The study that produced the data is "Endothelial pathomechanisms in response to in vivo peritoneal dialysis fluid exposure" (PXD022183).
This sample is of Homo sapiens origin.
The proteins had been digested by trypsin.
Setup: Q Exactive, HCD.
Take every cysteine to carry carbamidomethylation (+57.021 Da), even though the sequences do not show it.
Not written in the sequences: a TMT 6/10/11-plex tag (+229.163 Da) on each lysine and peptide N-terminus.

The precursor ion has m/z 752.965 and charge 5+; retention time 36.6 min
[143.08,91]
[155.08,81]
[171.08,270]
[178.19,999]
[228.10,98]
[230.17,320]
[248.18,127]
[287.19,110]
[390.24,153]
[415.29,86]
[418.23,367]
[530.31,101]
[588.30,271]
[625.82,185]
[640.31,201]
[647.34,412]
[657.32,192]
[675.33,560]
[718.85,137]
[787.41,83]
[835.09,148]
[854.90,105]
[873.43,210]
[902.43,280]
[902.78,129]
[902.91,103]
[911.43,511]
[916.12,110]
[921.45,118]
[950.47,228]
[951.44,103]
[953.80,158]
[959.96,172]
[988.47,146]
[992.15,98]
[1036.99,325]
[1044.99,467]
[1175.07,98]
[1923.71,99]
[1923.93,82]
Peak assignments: 950.47: y10, 625.82: y13++, 718.85: y15++, 854.90: y18++, 911.43: y19++, 959.96: y20++, 640.31: y20+++, 988.47: y21++, 1036.99: y22++, 916.12: y27+++, 953.80: y28+++, 287.19: b1, 418.23: b2, 588.30: b4, 675.33: b5, 902.43: b8, 902.91: y19-NH3++, 951.44: y20-NH3++, 657.32: b5-H2O, 390.24: a2, 647.34: a5, 143.08: internal P(+15.99)G-CO, 155.08: internal PG, 171.08: internal P(+15.99)G, 228.10: internal P(+15.99)GG, 415.29: internal GK, 530.31: internal DGK, 787.41: internal P(+15.99)GSDGK, 230.17: whole tag
Peptide call: GMP(+15.99)GSP(+15.99)GGP(+15.99)GSDGKPGPP(+15.99)GSQGESGRP(+15.99)GPP(+15.99)GPSGPR
Confidence: 30%
Neutral mass: 3759.789 Da